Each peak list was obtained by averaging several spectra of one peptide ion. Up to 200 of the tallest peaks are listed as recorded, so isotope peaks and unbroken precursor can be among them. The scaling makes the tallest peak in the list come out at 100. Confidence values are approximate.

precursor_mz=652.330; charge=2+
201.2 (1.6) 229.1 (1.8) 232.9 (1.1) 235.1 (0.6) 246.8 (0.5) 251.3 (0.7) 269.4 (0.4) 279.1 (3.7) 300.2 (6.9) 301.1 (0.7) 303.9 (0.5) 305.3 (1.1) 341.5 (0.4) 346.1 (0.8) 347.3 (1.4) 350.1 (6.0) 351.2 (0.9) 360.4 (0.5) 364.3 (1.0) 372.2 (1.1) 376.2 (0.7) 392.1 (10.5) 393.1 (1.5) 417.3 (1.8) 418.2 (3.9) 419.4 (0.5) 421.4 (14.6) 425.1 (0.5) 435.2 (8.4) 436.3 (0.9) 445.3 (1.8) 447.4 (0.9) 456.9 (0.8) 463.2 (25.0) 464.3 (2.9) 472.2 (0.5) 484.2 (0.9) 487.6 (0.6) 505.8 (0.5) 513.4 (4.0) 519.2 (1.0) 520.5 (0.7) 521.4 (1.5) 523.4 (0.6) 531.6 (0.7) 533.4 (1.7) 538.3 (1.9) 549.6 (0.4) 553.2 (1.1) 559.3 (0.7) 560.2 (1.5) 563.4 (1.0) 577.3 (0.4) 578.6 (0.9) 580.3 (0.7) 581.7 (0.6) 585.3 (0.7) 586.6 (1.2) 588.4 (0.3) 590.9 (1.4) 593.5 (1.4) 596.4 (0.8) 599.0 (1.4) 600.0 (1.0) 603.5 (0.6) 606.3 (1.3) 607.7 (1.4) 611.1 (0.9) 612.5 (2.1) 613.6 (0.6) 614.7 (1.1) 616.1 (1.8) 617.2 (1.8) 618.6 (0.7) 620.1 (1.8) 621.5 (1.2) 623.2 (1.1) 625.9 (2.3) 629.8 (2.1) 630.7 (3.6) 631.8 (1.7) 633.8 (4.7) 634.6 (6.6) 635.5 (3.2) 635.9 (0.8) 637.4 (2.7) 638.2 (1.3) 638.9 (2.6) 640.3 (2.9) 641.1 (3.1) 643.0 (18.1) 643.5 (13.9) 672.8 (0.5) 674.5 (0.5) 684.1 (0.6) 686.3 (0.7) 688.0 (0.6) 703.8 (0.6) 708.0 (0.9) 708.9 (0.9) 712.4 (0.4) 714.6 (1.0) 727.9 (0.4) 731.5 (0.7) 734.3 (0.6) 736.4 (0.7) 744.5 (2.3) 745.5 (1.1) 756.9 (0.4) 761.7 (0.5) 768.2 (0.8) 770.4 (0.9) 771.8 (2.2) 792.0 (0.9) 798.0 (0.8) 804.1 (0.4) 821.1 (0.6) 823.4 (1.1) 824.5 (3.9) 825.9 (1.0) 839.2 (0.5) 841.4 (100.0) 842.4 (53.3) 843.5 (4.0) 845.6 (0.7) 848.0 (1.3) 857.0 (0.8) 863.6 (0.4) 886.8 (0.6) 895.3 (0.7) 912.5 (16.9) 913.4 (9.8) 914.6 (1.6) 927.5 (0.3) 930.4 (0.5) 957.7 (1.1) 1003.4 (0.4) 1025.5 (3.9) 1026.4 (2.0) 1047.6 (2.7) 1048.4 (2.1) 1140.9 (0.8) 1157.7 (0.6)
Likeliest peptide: YDIAPPNGESLK (99%)
PTMs: none
Chemical formula: C58H90N14O20
Calculated monoisotopic mass: 1302.6456 Da
From protein: Phosphoglycerate mutase (gpm1, P36623)
Organism: Schizosaccharomyces pombe
Stretches of unproven order: Y1-D2, P6-K12
Labelled peaks: 841.4 (y8) | 842.4 (y8 isotope) | 463.2 (b4) | 643.0 (precursor-H2O^2+) | 912.5 (y9) | 421.4 (y8^2+) | 392.1 (b3) | 913.4 (y9 isotope) | 435.2 (a4) | 513.4 (y10^2+) | 824.5 (y8-NH3) | 1025.5 (y10) | 279.1 (b2) | 640.3 (b6-NH3) | 464.3 (b4 isotope) | 744.5 (y7) | 393.1 (b3 isotope) | 745.5 (y7 isotope)

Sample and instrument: The sample is from Schizosaccharomyces pombe. Note that fragmentation was by CID. Expect fragment mass errors of up to 0.5 m/z.